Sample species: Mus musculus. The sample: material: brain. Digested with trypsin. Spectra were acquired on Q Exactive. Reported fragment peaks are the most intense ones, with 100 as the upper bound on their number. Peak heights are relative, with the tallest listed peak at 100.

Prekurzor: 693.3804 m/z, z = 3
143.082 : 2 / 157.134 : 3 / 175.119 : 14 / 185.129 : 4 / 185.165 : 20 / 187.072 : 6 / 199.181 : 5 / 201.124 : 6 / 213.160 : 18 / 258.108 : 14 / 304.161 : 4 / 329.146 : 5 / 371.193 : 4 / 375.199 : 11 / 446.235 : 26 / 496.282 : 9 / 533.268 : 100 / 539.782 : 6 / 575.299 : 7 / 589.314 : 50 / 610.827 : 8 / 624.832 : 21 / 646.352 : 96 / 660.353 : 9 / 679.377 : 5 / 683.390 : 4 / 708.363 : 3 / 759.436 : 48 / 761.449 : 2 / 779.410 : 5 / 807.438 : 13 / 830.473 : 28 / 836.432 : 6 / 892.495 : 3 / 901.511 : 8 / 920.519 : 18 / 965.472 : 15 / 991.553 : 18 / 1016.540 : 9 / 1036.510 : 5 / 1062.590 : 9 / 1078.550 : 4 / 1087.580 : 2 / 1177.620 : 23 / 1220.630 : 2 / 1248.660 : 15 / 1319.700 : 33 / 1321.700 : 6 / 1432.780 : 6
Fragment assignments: no assignments
Putative peptide: no reliable match
Measured neutral mass: 2077.119 Da